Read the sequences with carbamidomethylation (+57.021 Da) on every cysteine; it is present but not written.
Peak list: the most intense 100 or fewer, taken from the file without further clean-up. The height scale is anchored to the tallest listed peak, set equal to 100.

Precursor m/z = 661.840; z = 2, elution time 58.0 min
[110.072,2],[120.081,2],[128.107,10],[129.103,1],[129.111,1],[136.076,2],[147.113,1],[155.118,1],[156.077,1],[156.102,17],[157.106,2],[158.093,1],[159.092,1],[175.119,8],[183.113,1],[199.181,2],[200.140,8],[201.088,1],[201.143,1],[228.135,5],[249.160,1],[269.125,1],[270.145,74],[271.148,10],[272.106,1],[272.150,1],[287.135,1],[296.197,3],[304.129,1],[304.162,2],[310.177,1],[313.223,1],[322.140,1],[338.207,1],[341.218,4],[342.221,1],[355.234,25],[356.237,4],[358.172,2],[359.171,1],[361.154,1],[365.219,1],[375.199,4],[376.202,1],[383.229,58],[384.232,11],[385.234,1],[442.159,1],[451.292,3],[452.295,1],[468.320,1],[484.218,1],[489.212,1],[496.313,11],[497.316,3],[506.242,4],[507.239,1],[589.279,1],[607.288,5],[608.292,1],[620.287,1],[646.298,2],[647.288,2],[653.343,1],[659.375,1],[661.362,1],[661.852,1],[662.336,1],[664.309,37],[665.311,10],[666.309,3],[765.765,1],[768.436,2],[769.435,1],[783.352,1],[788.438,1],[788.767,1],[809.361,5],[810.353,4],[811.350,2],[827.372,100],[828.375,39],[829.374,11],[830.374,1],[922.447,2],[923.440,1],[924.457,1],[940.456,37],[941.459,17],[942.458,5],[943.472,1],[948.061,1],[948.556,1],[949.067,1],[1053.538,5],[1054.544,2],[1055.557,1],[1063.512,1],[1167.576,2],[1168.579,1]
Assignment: [+42.0106]-INLIYGTMAER
Estimated confidence: confident, 99%
Not ruled out: none
Backbone bonds with an ion: 10 of 10; Species: Homo sapiens; Observed mass: 1321.665 Da
Ion assignments: [(175.119, "y1 +R"), (304.162, "y2 +E"), (375.199, "y3 +A"), (506.242, "y4 +M"), (607.288, "y5 +T"), (664.309, "y6 +G"), (827.372, "y7 +Y"), (940.456, "y8 +I"), (1053.538, "y9 +L"), (1167.576, "y10 +N"), (156.102, "b1 +[+42.0106]-I"), (270.145, "b2 +N"), (383.229, "b3 +L"), (496.313, "b4 +I"), (659.375, "b5 +Y"), (158.093, "y1-17"), (287.135, "y2-17"), (358.172, "y3-17"), (489.212, "y4-17"), (589.279, "y5-18"), (646.298, "y6-18"), (647.288, "y6-17"), (809.361, "y7-18"), (810.353, "y7-17"), (922.447, "y8-18"), (365.219, "b3-18"), (128.107, "a1"), (355.234, "a3"), (468.320, "a4"), (200.140, "NL-28 internal"), (201.088, "AE internal"), (228.135, "NL internal"), (304.129, "YGT-18 internal"), (322.140, "YGT internal"), (341.218, "NLI internal"), (361.154, "GTMA internal"), (136.076, "imm Y"), (129.111, "a1+i"), (157.106, "b1+i"), (201.143, "NL-28 internal+i"), (271.148, "b2+i"), (272.150, "b2+2i"), (342.221, "NLI internal+i"), (356.237, "a3+i"), (376.202, "y3+i"), (384.232, "b3+i"), (385.234, "b3+2i"), (497.316, "b4+i"), (608.292, "y5+i"), (665.311, "y6+i"), (666.309, "y6+2i"), (811.350, "y7-17+i"), (828.375, "y7+i"), (829.374, "y7+2i"), (830.374, "y7+3i"), (941.459, "y8+i"), (942.458, "y8+2i"), (1054.544, "y9+i"), (1168.579, "y10+i")]

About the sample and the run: The analysed material came from Homo sapiens. The proteins had been digested by trypsin. Precursors were fragmented using HCD.